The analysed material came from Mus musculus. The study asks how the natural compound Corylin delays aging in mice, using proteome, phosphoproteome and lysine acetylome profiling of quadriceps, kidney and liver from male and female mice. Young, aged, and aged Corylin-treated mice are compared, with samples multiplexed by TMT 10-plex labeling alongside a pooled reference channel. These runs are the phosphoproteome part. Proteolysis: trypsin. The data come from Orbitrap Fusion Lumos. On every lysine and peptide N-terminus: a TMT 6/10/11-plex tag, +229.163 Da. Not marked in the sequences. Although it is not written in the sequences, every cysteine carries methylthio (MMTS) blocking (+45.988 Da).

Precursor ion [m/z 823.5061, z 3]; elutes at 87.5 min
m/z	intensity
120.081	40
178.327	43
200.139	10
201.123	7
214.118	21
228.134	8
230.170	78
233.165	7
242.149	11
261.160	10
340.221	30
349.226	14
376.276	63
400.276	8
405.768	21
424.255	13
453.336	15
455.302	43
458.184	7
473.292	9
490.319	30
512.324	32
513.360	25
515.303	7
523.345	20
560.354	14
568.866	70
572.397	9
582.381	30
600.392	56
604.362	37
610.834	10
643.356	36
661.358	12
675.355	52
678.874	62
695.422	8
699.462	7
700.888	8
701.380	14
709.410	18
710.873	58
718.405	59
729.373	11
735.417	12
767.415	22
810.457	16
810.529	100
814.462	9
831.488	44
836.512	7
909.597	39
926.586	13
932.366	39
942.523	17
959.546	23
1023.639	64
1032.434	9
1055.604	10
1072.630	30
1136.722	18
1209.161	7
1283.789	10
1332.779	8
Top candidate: GLLSPLVNLFILQLNNNK - 99%
Monoisotopic mass: 2467.4932 Da | Mass error: +1.3 ppm | Bonds covered: 15 of 17 | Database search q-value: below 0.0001 | From protein: Chondroadherin (Chad, O55226) | Residues: 140-157 | Protein's organism: Mus musculus | Stretches of unproven order: G1-L2, P5-L6
Peaks accounted for: 120.081 (immonium F), 200.139 (int. NL-CO), 201.123 (int. LS), 214.118 (int. VN), 228.134 (int. NL), 230.170 (whole tag), 233.165 (int. LF-CO), 242.149 (int. LQ), 261.160 (int. LF), 376.276 (y1), 400.276 (b2), 424.255 (int. PLVN), 473.292 (y2-NH3), 490.319 (y2), 513.360 (b3), 572.397 (a4), 582.381 (b4-H2O), 600.392 (b4), 604.362 (y3), 701.380 (y4-NH3), 718.405 (y4), 810.529 (b6), 814.462 (y5-NH3), 831.488 (y5), 909.597 (b7), 942.523 (y6-NH3), 959.546 (y6), 1023.639 (b8), 1055.604 (y7-NH3), 1072.630 (y7), 1136.722 (b9), 1283.789 (b10), 1332.779 (y9)